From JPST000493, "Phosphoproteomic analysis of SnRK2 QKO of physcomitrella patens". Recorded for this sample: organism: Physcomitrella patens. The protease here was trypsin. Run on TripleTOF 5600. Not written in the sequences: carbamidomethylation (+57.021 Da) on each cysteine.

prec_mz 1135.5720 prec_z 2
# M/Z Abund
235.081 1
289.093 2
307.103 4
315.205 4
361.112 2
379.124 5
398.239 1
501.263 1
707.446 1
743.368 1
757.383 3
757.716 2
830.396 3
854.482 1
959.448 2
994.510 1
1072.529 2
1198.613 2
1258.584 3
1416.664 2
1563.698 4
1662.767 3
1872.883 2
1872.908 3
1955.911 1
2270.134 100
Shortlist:
#1 LGINPIVM[+15.9949]SAGELESGNAGEPAK (99%)
Elemental formula: C96H160N26O35S
Calculated mass: 2269.1260 Da
Mass error: +1.5 ppm
Intensity explained: 85%
Bond coverage: 11 of 22
Observed mass: 2269.129 Da
Order taken from the database: L1-N4, P5-I6, S9-A10, G11-E12, G16-A18, G19-E20, P21-K23
Peak assignments: 315.205 = y(3); 398.239 = b(4); 501.263 = y(5); 707.446 = b(7); 743.368 = y(8); 830.396 = y(9); 854.482 = b(8); 959.448 = y(10); 1072.529 = y(11); 1198.613 = b(12); 1258.584 = y(13); 1416.664 = y(15); 1563.698 = y(16); 1662.767 = y(17); 1872.908 = y(19); 2270.134 = prec